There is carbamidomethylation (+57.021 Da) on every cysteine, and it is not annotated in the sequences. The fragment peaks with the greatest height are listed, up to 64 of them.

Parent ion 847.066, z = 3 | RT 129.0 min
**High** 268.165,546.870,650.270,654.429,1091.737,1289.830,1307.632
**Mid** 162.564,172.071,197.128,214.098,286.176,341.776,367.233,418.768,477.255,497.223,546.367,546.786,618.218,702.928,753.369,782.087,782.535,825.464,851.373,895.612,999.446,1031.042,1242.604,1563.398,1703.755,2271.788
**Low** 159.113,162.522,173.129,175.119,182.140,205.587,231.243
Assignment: GNLT(+79.97)ES(+79.97)EEDDPTPVLKPVAVLR
Match confidence: fairly confident, 90%
PTMs: phosphorylation on T4 and phosphorylation on S6; Formula: C103H173N27O43P2; Backbone bonds with an ion: 8 of 21; From protein: Histone acetyltransferase (LOC113048944, A0A6P6K4D5); Position in protein: 1124-1145; Observed mass: 2538.176 Da
Marked peaks: 1289.830 -> y12 | 654.429 -> y6 | 268.165 -> int PVA | 1091.737 -> y10 | 895.612 -> y8 | 546.367 -> y10^2 | 172.071 -> b2 | 782.535 -> y7 | 702.928 -> y13^2 | 367.233 -> int PVAV | 175.119 -> y1

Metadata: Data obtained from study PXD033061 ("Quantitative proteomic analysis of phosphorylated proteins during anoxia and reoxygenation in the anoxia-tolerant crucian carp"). The sample originates from Carassius carassius. The sample: material: brain; extract: phosphopeptides (TiO2 enrichment). Digestion of the proteins employed trypsin. Which instrument? Q Exactive.